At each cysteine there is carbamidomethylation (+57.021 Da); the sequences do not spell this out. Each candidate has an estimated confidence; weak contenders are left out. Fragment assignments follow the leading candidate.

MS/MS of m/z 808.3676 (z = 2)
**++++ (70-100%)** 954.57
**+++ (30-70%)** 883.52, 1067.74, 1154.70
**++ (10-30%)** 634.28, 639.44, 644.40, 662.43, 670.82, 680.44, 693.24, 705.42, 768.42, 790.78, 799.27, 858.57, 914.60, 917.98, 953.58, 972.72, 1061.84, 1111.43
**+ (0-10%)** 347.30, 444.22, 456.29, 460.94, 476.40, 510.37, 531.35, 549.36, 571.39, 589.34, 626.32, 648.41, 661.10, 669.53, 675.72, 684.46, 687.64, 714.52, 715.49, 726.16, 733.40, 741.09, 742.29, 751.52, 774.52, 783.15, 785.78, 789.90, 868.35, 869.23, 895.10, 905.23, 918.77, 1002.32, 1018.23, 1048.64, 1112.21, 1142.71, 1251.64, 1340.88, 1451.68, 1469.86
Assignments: y3 (347.30), b4-H2O (444.22), y4 (476.40), b5-H2O (531.35), b5 (549.36), y5 (639.44), b6-H2O (644.40), b6 (662.43), y11^2 (670.82), a7 or y12-H2O^2 (705.42), y12^2 (714.52), b7 (733.40), y6-NH3 (751.52), y6 (768.42), y7 (883.52), y8 (954.57), y9 (1067.74), y10 (1154.70), b11-H2O (1251.64), y11 (1340.88), b13-H2O (1451.68), b13 (1469.86)
Peptide candidates: {"GMSWSIADEYESLK": "confident, 99%"}
Modifications: none; Error: -1.8 ppm; Intensity explained: 49%; Cleavages seen: 11 of 13; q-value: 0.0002; Species: Bacillus subtilis; Order not shown by the fragments: G1-M2, S12-L13

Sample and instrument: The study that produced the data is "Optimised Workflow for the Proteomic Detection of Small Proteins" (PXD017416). The sample was taken from Bacillus subtilis subsp. subtilis str. 168. Conditions of this sample: strain: 168 trp+; material: cells; extract: trypsin digest; method: LTQ Orbitrap Elite, CID. Proteins were cut into peptides with trypsin. MS/MS fragmentation: CID. Fragment tolerance: 0.5 m/z.